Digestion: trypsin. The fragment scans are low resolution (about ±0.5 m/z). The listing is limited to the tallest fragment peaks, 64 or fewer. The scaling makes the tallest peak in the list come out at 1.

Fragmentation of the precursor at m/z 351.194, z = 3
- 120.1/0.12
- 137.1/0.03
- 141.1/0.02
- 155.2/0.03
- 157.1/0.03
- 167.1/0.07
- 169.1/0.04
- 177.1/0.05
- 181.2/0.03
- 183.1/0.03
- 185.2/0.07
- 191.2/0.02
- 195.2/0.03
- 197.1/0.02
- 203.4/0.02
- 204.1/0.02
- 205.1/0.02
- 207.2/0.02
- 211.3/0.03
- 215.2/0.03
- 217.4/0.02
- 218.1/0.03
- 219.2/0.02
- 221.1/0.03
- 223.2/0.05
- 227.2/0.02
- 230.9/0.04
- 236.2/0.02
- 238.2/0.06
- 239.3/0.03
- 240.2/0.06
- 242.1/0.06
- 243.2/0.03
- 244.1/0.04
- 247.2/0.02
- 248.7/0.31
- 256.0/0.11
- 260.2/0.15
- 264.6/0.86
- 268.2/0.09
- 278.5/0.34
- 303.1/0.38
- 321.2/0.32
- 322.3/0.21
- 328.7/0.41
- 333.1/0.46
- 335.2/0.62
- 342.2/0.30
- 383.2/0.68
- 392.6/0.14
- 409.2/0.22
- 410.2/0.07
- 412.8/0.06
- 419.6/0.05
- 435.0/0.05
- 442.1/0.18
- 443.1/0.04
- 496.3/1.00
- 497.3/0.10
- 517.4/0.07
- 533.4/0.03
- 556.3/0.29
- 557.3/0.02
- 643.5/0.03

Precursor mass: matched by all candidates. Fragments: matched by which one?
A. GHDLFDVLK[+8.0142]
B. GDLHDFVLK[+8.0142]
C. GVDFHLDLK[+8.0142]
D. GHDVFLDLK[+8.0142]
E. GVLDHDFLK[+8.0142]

Option D, GHDVFLDLK[+8.0142]. For the b and y ions, the match counts are 6 for A, 4 for B, 12 for C, 14 for D and 5 for E.

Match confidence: secure, 99%
Ions assigned:
y4: 496.3
y3: 383.2
b6²⁺: 335.2
b5²⁺: 278.5
y4²⁺: 248.7
b5: 556.3
b4: 409.2
b7²⁺: 392.6
F immonium: 120.1
y4 iso1: 497.3
y2: 268.2
b4 iso1: 410.2
a2: 167.1
y1-H2O: 137.1
b4²⁺: 205.1
b5 iso1: 557.3